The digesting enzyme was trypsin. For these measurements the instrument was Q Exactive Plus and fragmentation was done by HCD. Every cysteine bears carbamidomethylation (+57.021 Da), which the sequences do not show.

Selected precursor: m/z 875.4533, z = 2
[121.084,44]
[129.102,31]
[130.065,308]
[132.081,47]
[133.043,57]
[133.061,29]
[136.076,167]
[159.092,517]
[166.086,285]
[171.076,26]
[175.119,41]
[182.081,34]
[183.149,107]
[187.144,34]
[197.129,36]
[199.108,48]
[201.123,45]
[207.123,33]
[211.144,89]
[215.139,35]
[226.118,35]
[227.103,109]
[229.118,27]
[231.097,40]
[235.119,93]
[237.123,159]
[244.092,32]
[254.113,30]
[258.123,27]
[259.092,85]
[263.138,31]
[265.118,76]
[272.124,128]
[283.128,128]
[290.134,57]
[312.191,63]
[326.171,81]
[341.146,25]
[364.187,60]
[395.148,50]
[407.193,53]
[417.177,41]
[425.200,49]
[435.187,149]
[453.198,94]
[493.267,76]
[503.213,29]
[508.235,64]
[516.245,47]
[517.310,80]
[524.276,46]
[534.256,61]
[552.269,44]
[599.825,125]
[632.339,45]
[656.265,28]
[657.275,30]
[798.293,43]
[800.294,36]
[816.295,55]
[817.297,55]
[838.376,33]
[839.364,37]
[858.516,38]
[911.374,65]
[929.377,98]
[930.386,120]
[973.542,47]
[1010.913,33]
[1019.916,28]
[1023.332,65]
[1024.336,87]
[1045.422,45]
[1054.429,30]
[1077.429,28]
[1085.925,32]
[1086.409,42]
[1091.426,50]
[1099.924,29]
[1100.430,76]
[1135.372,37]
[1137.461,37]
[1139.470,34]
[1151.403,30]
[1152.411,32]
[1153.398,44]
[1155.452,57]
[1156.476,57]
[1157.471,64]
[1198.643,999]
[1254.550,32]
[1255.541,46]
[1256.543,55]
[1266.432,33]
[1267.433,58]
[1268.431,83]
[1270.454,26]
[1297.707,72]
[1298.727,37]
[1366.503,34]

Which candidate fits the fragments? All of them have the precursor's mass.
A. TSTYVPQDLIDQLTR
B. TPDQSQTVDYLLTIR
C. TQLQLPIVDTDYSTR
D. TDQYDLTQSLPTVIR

Answer: A

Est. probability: 99%
Matched peaks: 136.08 -> immonium Y | 171.08 -> b2-H2O | 175.12 -> y1 | 272.12 -> b3-H2O | 290.13 -> b3 | 341.15 -> internal-PQD | 364.19 -> internal-TYV | 425.20 -> a4 | 435.19 -> b4-H2O | 453.20 -> b4 | 517.31 -> y4 | 524.28 -> a5 | 534.26 -> b5-H2O | 552.27 -> b5 | 599.83 -> y10++ | 632.34 -> y5 | 858.52 -> y7 | 973.54 -> y8 | 1198.64 -> y10 | 1297.71 -> y11